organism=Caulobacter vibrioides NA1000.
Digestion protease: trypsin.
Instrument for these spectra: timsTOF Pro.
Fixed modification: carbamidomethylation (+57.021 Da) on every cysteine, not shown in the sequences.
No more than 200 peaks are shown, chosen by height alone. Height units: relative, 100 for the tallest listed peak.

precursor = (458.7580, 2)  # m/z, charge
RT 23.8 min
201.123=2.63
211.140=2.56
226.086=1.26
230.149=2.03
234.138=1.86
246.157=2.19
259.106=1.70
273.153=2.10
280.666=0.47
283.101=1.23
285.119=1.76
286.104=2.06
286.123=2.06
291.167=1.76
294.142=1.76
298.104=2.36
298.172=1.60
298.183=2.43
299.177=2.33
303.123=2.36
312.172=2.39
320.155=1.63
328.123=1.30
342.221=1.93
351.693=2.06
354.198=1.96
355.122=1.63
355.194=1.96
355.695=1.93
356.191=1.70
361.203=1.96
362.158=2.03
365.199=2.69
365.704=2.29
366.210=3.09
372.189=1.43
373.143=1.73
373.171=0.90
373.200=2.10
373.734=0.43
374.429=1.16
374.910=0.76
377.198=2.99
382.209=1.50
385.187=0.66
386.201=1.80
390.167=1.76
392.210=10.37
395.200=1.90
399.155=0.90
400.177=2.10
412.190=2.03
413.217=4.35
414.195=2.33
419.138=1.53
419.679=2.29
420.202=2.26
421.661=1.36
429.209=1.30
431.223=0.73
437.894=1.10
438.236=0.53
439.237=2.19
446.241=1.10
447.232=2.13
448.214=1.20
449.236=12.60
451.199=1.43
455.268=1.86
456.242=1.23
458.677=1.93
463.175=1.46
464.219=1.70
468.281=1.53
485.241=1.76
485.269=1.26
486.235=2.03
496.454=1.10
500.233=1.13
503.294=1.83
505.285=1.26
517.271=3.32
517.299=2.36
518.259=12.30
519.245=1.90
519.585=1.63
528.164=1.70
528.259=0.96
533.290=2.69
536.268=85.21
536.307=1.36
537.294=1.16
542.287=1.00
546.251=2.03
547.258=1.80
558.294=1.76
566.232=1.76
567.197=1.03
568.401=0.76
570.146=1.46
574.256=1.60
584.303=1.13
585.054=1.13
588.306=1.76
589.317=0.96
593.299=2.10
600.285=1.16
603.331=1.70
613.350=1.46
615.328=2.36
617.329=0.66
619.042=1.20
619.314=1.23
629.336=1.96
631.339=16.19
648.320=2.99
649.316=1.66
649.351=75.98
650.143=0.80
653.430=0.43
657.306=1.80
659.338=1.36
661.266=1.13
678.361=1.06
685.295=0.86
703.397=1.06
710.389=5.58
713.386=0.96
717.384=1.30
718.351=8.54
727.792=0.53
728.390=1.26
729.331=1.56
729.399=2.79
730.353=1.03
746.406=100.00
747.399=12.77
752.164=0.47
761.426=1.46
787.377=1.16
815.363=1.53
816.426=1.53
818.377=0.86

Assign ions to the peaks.
y3 +GSK 291.167, y4 +T 392.210, y5 +G 449.236, y6 +S 536.268, y7 +L 649.351, y8 +P 746.406, b5 468.281, y3-H2O 273.153, y5-H2O 431.223, y6-H2O 518.259, y6-NH3 519.245, y7-H2O 631.339, y8-H2O 728.390, internal LS 201.123

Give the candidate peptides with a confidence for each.
#1 GLPLSGTGSK (secure)